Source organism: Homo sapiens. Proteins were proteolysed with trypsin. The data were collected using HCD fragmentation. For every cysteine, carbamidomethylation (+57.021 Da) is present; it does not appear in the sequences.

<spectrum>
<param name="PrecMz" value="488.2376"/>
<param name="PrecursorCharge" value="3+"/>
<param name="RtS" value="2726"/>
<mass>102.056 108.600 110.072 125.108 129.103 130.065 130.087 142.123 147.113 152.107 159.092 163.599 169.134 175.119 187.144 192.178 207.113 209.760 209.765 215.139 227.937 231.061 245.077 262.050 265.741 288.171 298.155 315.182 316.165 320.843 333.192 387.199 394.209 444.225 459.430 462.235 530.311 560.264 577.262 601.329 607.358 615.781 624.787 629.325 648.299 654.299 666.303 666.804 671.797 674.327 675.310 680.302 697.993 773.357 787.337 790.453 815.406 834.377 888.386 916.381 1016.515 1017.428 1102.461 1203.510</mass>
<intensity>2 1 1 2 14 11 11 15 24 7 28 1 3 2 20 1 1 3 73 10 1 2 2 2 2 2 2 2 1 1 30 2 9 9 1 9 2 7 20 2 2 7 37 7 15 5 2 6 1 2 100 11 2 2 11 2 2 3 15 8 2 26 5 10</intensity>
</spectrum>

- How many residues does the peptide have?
  It has 11 residues.

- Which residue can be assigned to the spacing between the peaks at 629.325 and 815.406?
  The residue matching the gap of 186.081 is tryptophan (W), residue mass 186.079.

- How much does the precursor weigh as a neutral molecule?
  The neutral mass is 1461.691 Da, from (m/z − 1.00728) × 3.

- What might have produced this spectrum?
  * LTEREWADEWK, 99%

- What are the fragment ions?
  imm E	102.056
y(1)-H2O	129.103
y(1)-NH3	130.087
y(1)	147.113
imm W	159.092
a(2)	187.144
b(2)	215.139
DE internal	245.077
y(2)-H2O	315.182
y(2)-NH3	316.165
y(2)	333.192
TER internal	387.199
y(3)-H2O	444.225
y(3)	462.235
y(8)++	560.264
y(4)	577.262
a(5)	601.329
y(9)-H2O++	615.781
y(9)++	624.787
b(5)	629.325
y(5)	648.299
y(10)-H2O++	666.303
y(10)++	675.310
b(6)	815.406
y(6)	834.377

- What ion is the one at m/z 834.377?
  m/z: 834.377 | Ion: y(6) | Description: the last 6 residues (WADEWK), charge 1+

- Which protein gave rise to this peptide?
  Protein CBFA2T2 (CBFA2T2, O43439), residues 339 to 349.